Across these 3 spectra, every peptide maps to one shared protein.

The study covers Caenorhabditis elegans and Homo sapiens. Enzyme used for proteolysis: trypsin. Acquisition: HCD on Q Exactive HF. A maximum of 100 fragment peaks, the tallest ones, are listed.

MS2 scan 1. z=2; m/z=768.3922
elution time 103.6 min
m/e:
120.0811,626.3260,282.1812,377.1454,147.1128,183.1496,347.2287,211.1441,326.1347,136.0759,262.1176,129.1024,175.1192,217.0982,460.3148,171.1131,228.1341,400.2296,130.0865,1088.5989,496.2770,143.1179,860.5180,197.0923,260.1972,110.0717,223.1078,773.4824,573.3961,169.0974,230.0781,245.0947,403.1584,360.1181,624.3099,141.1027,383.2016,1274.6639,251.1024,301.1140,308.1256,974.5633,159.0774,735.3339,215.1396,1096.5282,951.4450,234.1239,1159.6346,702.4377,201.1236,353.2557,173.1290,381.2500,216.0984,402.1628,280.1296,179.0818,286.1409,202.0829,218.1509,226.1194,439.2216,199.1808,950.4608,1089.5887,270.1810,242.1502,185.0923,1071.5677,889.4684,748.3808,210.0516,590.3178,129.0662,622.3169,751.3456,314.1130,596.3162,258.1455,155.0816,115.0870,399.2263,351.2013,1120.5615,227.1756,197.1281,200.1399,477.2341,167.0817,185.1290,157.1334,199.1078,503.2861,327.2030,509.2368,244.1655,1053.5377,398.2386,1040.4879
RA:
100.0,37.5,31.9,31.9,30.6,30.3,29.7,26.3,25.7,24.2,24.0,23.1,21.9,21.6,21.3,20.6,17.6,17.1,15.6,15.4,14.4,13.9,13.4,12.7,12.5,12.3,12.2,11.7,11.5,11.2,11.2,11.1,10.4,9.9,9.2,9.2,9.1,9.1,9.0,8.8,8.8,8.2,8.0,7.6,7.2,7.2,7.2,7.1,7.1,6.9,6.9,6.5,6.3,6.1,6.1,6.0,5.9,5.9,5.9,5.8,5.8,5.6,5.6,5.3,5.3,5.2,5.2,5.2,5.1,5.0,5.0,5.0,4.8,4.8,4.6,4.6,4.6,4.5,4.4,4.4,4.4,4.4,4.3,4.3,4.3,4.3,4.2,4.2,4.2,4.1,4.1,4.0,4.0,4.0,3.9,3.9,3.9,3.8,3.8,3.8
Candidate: FNDANNSAEILSLK - firm
Labelled peaks: 147.1128 = y1, 260.1972 = y2, 347.2287 = y3, 460.3148 = y4, 573.3961 = y5, 702.4377 = y6, 773.4824 = y7, 860.5180 = y8, 974.5633 = y9, 1088.5989 = y10, 1159.6346 = y11, 1274.6639 = y12, 262.1176 = b2, 377.1454 = b3, 129.1024 = y1-H2O, 130.0865 = y1-NH3, 1071.5677 = y10-NH3, 245.0947 = b2-NH3, 360.1181 = b3-NH3, 234.1239 = a2, 301.1140 = internal NDA, 402.1628 = internal NSAE, 120.0811 = imm(F)

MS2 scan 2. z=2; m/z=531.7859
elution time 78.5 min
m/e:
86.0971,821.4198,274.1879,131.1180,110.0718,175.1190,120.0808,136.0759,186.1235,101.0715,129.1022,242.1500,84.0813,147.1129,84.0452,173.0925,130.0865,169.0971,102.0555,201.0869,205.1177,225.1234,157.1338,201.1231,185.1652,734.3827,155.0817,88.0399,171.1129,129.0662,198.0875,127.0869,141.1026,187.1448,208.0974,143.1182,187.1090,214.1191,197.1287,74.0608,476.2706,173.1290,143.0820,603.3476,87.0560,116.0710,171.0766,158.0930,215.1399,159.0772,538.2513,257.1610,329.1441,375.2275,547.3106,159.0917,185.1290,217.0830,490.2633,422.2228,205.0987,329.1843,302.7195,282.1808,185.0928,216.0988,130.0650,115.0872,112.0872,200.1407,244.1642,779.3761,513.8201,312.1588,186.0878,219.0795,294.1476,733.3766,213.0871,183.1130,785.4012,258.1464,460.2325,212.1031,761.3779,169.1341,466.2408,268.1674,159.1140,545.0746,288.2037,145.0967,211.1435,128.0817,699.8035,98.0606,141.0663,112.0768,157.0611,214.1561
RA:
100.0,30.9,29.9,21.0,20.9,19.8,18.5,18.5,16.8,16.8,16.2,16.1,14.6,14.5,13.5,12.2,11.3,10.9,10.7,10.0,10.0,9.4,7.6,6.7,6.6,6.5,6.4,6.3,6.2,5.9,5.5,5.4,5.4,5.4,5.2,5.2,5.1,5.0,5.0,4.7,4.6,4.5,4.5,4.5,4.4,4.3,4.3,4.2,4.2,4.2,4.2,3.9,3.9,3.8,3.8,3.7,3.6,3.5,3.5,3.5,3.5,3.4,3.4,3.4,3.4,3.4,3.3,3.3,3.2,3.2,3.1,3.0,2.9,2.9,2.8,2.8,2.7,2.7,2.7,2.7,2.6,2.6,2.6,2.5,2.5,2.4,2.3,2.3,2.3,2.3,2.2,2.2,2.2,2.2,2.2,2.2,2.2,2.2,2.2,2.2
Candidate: LQSMLTDVR - firm
Labelled peaks: 175.1190 = y1, 274.1879 = y2, 490.2633 = y4, 603.3476 = y5, 734.3827 = y6, 821.4198 = y7, 242.1500 = b2, 329.1843 = b3, 158.0930 = y1-NH3, 257.1610 = y2-NH3, 466.2408 = y8-H2O(2+), 225.1234 = b2-NH3, 312.1588 = b3-NH3, 214.1561 = a2, 74.0608 = imm(T), 84.0452 = imm(Q-NH3), 86.0971 = imm(L/I), 88.0399 = imm(D), 101.0715 = imm(Q), 112.0872 = imm(R-NH3)

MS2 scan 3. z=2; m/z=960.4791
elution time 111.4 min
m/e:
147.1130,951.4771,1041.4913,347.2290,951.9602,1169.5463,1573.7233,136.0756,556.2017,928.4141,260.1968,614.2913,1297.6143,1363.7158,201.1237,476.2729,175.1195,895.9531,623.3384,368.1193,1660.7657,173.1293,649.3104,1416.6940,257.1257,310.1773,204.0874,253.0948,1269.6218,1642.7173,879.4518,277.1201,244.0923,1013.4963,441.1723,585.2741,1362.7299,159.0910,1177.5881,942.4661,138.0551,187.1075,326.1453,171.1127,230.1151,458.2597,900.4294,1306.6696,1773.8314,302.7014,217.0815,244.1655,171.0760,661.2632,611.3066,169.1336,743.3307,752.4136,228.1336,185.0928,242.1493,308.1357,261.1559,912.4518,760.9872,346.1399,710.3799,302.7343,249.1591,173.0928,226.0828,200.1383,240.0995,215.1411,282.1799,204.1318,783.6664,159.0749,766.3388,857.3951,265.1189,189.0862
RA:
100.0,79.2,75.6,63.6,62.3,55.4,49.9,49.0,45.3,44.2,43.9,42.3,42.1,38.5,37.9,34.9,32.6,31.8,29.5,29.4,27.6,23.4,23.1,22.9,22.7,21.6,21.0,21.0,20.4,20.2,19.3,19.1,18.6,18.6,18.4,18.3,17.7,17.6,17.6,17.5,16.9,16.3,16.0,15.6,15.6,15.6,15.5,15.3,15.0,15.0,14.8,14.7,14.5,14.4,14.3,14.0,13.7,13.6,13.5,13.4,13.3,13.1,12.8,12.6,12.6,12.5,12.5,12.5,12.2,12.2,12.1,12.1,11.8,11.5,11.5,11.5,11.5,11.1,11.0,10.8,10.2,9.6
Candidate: ENRVDENAIQQFESLK - firm
Labelled peaks: 147.1130 = y1, 260.1968 = y2, 347.2290 = y3, 476.2729 = y4, 623.3384 = y5, 879.4518 = y7, 1306.6696 = y11, 895.9531 = y15(2+), 244.0923 = b2, 614.2913 = b5, 743.3307 = b6, 928.4141 = b8, 1041.4913 = b9, 1169.5463 = b10, 585.2741 = b10(2+), 1297.6143 = b11, 649.3104 = b11(2+), 1573.7233 = b13, 1660.7657 = b14, 1773.8314 = b15, 458.2597 = y4-H2O, 226.0828 = b2-H2O, 1013.4963 = a9, 1269.6218 = a11, 951.4771 = prec-H2O(2+), 951.9602 = prec-NH3(2+), 173.1293 = internal SL-CO, 189.0862 = internal ES-CO, 201.1237 = internal SL, 217.0815 = internal ES, 242.1493 = internal IQ, 257.1257 = internal QQ, 277.1201 = internal FE

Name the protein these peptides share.
Kinesin-like protein klp-19 (klp-19, O45935, Caenorhabditis elegans).

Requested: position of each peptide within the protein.
FNDANNSAEILSLK (371-384), LQSMLTDVR (425-433), ENRVDENAIQQFESLK (901-916).

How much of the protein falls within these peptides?
Coverage: 39 of 1083 residues, 4%.